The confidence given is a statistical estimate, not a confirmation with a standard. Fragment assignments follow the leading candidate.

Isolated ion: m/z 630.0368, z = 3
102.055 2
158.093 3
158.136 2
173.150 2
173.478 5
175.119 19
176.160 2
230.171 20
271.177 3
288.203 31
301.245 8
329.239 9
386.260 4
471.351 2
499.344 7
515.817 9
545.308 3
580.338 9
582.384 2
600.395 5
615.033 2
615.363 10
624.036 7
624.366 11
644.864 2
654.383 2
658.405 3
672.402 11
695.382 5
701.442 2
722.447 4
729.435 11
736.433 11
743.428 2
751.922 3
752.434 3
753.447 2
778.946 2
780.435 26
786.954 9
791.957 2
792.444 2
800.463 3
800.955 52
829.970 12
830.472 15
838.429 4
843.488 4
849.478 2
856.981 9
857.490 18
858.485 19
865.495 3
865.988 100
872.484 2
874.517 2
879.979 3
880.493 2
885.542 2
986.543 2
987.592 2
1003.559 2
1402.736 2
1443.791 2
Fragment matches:
175.119  y1
288.203  y2
545.308  y4
515.817  y6 2+
580.338  y7 2+
644.864  y8 2+
695.382  y9 2+
751.922  y10 2+
780.435  y11 2+
329.239  b1
386.260  b2
499.344  b3
600.395  b4
729.435  b5
858.485  b6
986.543  b7
672.402  b8 2+
736.433  b9 2+
800.955  b10 2+
857.490  b11 2+
158.093  y1-NH3
271.177  y2-NH3
885.542  y5-NH3
582.384  b4-H2O
791.957  b10-H2O 2+
792.444  b10-NH3 2+
301.245  a1
471.351  a3
701.442  a5
624.036  prec-H2O 3+
624.366  prec-NH3 3+
615.363  EQK(tmt) internal
743.428  EQK(tmt)Q internal
102.055  imm(E)
230.171  intact tag
Shortlist:
- (tmt)-VGLTEEQK(tmt)QEIR, probability 99%
Molecular formula: C76[13C]8H144N20[15N]2O26; Calculated monoisotopic mass: 1887.0831 Da; Explained intensity: 62%; Bond coverage: 11 of 11; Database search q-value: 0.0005; Protein's organism: Chlamydomonas reinhardtii; Order not fixed by the main ion series: none

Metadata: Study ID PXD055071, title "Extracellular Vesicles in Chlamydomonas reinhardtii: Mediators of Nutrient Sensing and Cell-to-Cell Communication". organism=Chlamydomonas reinhardtii. The sample: material: extracellular vesicles from culture medium. Proteolytic enzyme: trypsin. Fragmentation by HCD; spectra measured on Orbitrap Fusion.